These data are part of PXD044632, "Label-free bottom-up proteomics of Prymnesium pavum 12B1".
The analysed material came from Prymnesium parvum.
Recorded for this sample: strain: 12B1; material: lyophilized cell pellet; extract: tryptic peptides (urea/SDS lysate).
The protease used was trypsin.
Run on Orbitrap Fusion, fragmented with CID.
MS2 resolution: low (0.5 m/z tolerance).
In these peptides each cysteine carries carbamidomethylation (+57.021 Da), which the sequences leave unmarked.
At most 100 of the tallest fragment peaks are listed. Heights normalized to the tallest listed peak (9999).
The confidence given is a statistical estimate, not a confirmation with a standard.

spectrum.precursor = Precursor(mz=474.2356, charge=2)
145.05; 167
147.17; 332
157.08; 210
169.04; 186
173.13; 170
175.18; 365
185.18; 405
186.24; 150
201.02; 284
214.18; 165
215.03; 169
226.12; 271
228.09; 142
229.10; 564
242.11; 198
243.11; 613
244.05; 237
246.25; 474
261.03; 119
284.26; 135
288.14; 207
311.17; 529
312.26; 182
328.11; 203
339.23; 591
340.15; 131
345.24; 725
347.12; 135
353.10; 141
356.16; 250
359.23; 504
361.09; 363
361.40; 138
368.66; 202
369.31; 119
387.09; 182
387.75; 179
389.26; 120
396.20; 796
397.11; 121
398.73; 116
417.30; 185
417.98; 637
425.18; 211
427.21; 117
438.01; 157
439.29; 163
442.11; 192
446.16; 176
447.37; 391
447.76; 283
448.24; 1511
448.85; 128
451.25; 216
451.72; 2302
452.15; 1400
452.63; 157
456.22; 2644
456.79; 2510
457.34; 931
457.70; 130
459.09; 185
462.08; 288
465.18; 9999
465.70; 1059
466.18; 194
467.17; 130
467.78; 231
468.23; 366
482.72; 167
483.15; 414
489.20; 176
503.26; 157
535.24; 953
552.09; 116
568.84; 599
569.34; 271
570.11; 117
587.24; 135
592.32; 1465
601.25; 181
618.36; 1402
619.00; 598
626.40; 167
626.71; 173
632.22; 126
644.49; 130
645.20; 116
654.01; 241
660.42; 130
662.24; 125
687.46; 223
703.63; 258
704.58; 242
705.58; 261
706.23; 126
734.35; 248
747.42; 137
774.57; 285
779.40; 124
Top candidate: QNLGSSWR
Certainty: 0.99
Theoretical neutral mass: 946.4621 Da | Mass error: -5.7 ppm | Share of listed intensity explained: 38% | Bond coverage: 6 of 7 | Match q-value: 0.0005 | Protein's organism: Prymnesium parvum | Stretches of unproven order: Q1-N2
Annotated peaks: y1-H2O = 157.08, y1 = 175.18, b2-NH3 = 226.12, b2 = 243.11, a3 = 328.11, b3-NH3 = 339.23, b3 = 356.16, y2 = 361.09, b4-NH3 = 396.20, b4-NH3 M+1 = 397.11, y3 = 448.24, p-H2O++ = 465.18, b5-NH3 = 483.15, y4 = 535.24, b6-H2O = 569.34, y5 = 592.32